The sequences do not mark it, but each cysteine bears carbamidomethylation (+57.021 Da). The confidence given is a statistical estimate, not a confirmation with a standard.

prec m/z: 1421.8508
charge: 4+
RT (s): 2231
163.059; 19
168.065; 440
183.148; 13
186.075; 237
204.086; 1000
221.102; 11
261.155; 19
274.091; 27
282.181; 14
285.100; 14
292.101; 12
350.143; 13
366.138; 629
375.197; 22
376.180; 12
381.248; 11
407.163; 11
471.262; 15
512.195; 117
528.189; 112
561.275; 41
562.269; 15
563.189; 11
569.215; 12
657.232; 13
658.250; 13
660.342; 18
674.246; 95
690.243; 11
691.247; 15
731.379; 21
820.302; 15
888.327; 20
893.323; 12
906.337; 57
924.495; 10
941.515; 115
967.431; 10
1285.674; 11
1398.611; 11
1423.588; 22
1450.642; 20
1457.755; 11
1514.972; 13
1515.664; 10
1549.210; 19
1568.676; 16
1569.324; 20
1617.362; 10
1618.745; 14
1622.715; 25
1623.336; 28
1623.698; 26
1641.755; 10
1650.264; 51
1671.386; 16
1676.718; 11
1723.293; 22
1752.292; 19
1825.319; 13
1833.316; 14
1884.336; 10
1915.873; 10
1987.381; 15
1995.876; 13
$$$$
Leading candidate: M(+15.99)HYDQSQPPYYN(+2586.92)VTAMNVPIAVWNGGK with an M+1 precursor (0.90)
Chemical formula: C238H364N42O113S2; Explained intensity: 84%; Backbone bonds with an ion: 12 of 26; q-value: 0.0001
Marked peaks:
  261.155 y3 +GGK
  375.197 y4 +N
  561.275 y5 +W
  660.342 y6 +V
  731.379 y7 +A
  941.515 y9 +PI
  471.262 y9(2+)
  1285.674 y12 +MNV
  1457.755 y14 +TA
  285.100 b2 +M(+15.99)H
  563.189 b4 +YD
  691.247 b5 +Q
  906.337 b7 +SQ
  924.495 y9-NH3
  221.102 b2-CH4SO
  888.327 b7-H2O
  1676.718 b14-CH4SO
  168.065 ox HexNAc-2H2O
  186.075 ox HexNAc-H2O
  204.086 ox HexNAc
  274.091 ox NeuAc-H2O
  292.101 ox NeuAc
  366.138 ox HexHexNAc
  512.195 ox HexHexNAcFuc
  528.189 ox Hex2HexNAc
  657.232 ox HexHexNAcNeuAc
  1650.264 Y1(2+)
  1723.293 Y1+Fuc(2+)
  282.181 int. PIA
  381.248 int. VPIA

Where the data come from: The protease used was trypsin. Fragmented by HCD.